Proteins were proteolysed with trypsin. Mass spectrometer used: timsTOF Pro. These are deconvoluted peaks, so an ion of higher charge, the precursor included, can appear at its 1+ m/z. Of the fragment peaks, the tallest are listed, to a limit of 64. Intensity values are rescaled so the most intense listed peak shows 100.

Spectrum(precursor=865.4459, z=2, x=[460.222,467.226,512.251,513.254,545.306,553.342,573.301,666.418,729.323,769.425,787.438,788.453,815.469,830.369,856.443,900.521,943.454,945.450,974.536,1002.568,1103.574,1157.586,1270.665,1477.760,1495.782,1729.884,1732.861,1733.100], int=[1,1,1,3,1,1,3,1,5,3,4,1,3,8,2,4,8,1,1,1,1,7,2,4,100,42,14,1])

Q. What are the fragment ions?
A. 467.226 (y3 +EYR); 729.323 (y5 +FD); 830.369 (y6 +T); 943.454 (y7 +L); 1157.586 (y8 +K[hydroxyisobutyryl]); 1270.665 (y9 +L); 1495.782 (y11 +PQ); 460.222 (b4); 573.301 (b5 +L); 787.438 (b6 +K[hydroxyisobutyryl]); 900.521 (b7 +L); 1477.760 (y11-H2O); 769.425 (b6-H2O); 545.306 (a5); 856.443 (precursor-H2O^2+); 1729.884 (precursor); 666.418 (internal PQLK[hydroxyisobutyryl]L)

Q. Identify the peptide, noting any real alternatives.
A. SFPQLK[hydroxyisobutyryl]LTFDEYR, 0.90

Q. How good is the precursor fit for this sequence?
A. The error is +2.9 ppm relative to the theoretical m/z of 865.4434.

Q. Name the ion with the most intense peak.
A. m/z 1495.782 = y11; the last 11 residues (PQLKLTFDEYR), charge 1+.

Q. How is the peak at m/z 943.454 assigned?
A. m/z 943.454 is y7: the last 7 residues (LTFDEYR), charge 1+.

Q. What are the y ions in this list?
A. y3, y5, y6, y7, y8, y9 and y11.